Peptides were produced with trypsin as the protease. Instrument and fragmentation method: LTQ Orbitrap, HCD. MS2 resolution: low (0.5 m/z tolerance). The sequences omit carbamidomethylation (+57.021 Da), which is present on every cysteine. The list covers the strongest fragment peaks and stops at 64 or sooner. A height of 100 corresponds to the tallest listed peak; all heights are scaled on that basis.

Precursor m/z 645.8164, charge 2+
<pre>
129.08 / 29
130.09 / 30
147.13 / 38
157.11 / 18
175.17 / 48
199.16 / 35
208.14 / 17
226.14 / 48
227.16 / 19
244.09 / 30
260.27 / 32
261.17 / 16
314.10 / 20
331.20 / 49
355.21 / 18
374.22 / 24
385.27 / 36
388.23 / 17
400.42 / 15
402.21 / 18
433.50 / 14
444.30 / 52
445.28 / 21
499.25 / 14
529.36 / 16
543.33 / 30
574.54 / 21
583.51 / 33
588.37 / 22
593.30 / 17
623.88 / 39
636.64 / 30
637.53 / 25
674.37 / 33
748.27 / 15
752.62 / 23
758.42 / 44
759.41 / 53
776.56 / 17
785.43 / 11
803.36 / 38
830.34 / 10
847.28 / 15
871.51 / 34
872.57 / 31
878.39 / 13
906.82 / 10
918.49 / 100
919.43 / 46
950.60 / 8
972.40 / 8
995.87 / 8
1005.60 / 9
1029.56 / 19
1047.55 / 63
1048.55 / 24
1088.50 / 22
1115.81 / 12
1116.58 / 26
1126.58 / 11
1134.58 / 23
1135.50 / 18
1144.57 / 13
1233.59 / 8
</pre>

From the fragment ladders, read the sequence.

Charge 2+ and m/z 645.8164 put the neutral mass of the precursor at 1289.618 Da.

y ions: C-terminus first, starting mass water plus a proton (19.018):
y1 147.13: +128.11 = K/Q
y2 260.27: +113.14 = L/I
y3 331.20: +70.93 = A
y4 444.30: +113.10 = L/I
y5 543.33: +99.03 = V
y6 674.37: +131.04 = M
y7 803.36: +128.99 = E
y8 918.49: +115.13 = D
y9 1047.55: +129.06 = E
y10 1134.58: +87.03 = S
The whole peptide (MH+) lies 156.05 above the last y ion, matching maybe R, or G + V; order not shown

b series read N-terminus first; origin at a proton (1.007):
b(n) 157.11: +156.10 = maybe R, or G + V; order not shown
b(n) 244.09: +86.98 = S
b(n) 748.27: +504.18 = a stretch of undetermined residues
b(n) 847.28: +99.01 = V
b(n) 1144.57: +297.29 = maybe C(+57.02) + H; order not shown
The whole peptide (MH+ - H2O) lies 128.04 above the last b ion, matching K/Q

Putting the steps together: (156.10 Da)SEDEMVLAL(K/Q). This is not a full sequence. Each L may be isoleucine.

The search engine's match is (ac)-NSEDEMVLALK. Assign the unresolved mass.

The gap of 156.10 is (ac)-N, calculated 156.053.
The whole peptide comes to 1289.617 Da, against 1289.618 measured.

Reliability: 0.85
Identified fragments: 129.08 a1 or y1-18 | 130.09 y1-17 | 147.13 y1 | 157.11 b1 | 226.14 b2-18 | 244.09 b2 | 260.27 y2 | 314.10 y3-17 | 331.20 y3 | 355.21 b3-18 | 402.21 y7^2 | 444.30 y4 | 445.28 y4 M+1 | 543.33 y5 | 636.64 parent-18^2 | 674.37 y6 | 748.27 b6 | 785.43 y7-18 | 803.36 y7 | 830.34 b7-17 | 847.28 b7 | 918.49 y8 | 919.43 y8 M+1 | 1029.56 y9-18 | 1047.55 y9 | 1048.55 y9 M+1 | 1116.58 y10-18 | 1126.58 b10-18 | 1134.58 y10 | 1135.50 y10 M+1 | 1144.57 b10